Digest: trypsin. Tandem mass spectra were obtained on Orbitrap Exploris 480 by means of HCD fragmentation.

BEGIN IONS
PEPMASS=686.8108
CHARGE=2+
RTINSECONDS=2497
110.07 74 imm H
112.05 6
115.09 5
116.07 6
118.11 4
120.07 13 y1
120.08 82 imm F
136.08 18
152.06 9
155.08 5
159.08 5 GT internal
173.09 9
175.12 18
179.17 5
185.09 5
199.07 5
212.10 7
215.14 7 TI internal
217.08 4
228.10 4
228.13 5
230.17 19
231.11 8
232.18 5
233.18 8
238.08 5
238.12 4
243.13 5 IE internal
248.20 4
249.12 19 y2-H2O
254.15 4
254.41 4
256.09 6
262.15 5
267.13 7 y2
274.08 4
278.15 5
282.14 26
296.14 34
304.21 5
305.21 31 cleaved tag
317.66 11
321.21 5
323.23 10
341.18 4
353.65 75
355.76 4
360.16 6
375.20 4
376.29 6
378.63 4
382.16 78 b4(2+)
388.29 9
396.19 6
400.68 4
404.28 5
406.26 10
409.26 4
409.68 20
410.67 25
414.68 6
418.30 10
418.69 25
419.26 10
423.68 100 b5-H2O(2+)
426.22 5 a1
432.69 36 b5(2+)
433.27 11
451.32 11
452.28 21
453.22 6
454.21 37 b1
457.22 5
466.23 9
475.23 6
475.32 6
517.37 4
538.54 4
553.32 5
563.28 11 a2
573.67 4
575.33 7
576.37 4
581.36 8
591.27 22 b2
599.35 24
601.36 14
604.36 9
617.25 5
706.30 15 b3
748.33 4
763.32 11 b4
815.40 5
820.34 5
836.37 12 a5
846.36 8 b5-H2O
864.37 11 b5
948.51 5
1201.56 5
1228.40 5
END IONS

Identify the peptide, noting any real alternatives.
(+304.21)-C(+45.99)HDGTIEFT (confidence 0.99)

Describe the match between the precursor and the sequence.
Calc. m/z 686.8135, error -3.9 ppm.

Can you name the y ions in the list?
y1 and y2.